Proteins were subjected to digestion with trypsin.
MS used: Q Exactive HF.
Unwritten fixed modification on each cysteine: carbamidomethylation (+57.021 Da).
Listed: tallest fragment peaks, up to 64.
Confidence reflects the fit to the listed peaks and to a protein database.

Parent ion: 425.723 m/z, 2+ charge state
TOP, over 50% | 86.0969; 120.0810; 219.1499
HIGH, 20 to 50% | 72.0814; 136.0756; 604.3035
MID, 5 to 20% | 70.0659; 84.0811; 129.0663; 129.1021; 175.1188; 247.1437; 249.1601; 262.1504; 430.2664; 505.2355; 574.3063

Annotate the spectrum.
ion	m/z
y1	175.1188
y2	262.1504
y4	505.2355
y5	604.3035
b2	247.1437
a2	219.1499
immonium V	72.0814
immonium F	120.0810

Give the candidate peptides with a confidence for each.
1. FVVQDSR 0.98

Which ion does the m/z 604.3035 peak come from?
Ion y5 is the peak at m/z 604.3035: the last 5 residues (VQDSR), charge 1+.

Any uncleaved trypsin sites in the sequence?
Count: 0.

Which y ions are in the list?
y1, y2, y4 and y5.

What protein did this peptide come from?
IclR family transcriptional regulator (F6W70_14975, A0AAD3X1U8, Microbacterium maritypicum), residues 57 to 63.